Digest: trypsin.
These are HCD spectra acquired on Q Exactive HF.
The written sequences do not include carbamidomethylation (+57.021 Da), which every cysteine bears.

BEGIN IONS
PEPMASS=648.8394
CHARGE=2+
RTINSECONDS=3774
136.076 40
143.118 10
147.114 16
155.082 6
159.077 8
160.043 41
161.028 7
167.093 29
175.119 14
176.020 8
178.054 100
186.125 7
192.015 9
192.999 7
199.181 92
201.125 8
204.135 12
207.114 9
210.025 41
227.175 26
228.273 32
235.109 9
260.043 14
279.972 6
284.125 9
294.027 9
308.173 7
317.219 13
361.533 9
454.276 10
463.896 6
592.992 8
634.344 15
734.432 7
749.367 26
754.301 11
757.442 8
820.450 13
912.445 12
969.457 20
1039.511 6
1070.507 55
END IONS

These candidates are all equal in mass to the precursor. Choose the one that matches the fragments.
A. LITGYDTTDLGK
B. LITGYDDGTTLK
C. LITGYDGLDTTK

Final answer: A, LITGYDTTDLGK. b and y ions matched: 9 for A, 7 for B and 7 for C.

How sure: 99%
Annotated peaks: 199.181 -> a2; 1070.507 -> y10; 136.076 -> imm Y; 227.175 -> b2; 749.367 -> y7; 969.457 -> y9; 147.114 -> y1; 634.344 -> y6; 317.219 -> y3; 912.445 -> y8; 204.135 -> y2; 159.077 -> int TG; 186.125 -> y2-H2O